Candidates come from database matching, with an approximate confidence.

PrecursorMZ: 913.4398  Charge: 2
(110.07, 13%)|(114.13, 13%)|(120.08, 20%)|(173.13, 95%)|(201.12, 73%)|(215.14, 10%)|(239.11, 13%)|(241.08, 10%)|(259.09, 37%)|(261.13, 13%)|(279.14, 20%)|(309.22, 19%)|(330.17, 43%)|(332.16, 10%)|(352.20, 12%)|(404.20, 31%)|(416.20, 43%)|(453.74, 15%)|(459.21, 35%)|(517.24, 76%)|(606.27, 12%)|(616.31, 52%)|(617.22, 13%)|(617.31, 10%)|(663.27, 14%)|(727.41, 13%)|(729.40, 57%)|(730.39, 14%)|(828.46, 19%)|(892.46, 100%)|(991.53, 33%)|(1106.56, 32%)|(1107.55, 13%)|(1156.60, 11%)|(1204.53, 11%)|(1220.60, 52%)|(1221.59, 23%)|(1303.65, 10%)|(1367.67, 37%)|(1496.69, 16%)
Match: SLEEFNDVYLVTHLM(ox)
Confidence: 99%
Other contenders: -
Molecular formula: C82H124N18O27S
Theoretical neutral mass: 1824.8604 Da
Error: +2.5 ppm
Explained intensity: 80%
Protein's organism: Homo sapiens
Assignments: y7 (892.46), a2 (173.13), y4 (517.24), b2 (201.12), y6 (729.40), y10 (1220.60), y5 (616.31), b3 (330.17), y3 (416.20), y11 (1367.67), EE internal (259.09), b4 (459.21), y8 (991.53), y9 (1106.56), F immonium (120.08), y2 (279.14), y7-CH4SO (828.46), TH internal (239.11), H immonium (110.07), y2-H2O (261.13), y3-CH4SO (352.20), b5 (606.27), y10-CH4SO (1156.60), EE-H2O internal (241.08), y2-CH4SO (215.14)

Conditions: The sample was taken from Homo sapiens. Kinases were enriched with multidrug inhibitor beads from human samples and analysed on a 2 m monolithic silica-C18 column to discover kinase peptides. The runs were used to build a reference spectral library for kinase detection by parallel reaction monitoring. Experimental condition: extract: multidrug inhibitor bead kinase enrichment; method: 2 m monolithic silica-C18 column, Q Exactive. Acquired with HCD fragmentation.